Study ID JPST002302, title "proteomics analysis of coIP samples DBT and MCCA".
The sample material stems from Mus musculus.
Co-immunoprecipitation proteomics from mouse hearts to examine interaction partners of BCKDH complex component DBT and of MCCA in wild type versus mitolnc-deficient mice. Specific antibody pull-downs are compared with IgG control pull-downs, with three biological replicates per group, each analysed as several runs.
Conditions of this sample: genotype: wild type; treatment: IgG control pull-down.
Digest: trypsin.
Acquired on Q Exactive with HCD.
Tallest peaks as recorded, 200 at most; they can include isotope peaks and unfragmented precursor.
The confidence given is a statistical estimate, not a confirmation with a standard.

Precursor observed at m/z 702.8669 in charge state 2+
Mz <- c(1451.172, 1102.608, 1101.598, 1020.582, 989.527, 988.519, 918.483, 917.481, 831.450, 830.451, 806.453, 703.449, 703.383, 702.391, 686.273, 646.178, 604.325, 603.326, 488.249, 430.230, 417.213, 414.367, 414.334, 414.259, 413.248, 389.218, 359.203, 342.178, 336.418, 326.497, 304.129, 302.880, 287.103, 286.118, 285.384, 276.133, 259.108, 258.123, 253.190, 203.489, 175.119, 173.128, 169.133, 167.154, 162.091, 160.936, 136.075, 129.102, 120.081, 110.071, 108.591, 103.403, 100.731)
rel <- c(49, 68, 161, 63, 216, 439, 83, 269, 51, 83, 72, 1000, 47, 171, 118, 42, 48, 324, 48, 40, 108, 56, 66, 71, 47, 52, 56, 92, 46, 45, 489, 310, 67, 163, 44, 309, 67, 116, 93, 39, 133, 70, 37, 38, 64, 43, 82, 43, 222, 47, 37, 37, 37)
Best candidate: [Acetyl]-NFLASQVPFPSR
Match confidence: 0.55
Other candidates: none close
Observed mass: 1403.719 Da
Marked peaks:
ion	m/z
Imm-F	120.08
y(1)	175.12
a(2)	276.13
b(2)-18	286.12
b(2)-17	287.10
b(2)	304.13
y(3)-17	342.18
y(3)	359.20
a(3)	389.22
b(3)	417.21
b(4)	488.25
y(5)	603.33
y(5)+i	604.33
y(7)	830.45
y(7)+i	831.45
y(8)	917.48
y(8)+i	918.48
y(9)	988.52
y(9)+i	989.53
y(10)	1101.60
y(10)+i	1102.61